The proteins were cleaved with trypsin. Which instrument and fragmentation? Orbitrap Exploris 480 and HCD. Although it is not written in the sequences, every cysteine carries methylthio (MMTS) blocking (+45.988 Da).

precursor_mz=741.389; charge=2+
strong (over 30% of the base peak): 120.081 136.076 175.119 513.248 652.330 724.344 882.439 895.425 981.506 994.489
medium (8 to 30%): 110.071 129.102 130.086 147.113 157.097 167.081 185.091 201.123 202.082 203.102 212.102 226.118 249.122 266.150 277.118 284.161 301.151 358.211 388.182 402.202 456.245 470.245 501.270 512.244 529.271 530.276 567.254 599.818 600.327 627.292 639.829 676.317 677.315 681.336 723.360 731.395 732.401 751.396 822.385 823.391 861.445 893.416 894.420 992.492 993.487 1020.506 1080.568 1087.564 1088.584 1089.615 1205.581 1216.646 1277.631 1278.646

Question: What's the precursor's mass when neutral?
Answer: 1480.763 Da, i.e. (m/z − 1.00728) × 2.

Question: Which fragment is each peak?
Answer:
981.506 → y9
652.330 → y6
882.439 → y8
136.076 → imm(Y)
751.396 → y7
388.182 → int SSNV
501.270 → b5
147.113 → y1
201.123 → b2
266.150 → int VPS-H2O
129.102 → y1-H2O
1080.568 → y10
130.086 → y1-NH3
284.161 → int VPS
301.151 → int SNV
600.327 → b6
402.202 → b4

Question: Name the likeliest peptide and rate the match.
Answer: ISSNVVMVPSAYSK
Assignment confidence: firm

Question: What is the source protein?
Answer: Alpha-mannosidase (Man2b1, F7FG85), residues 556 to 569.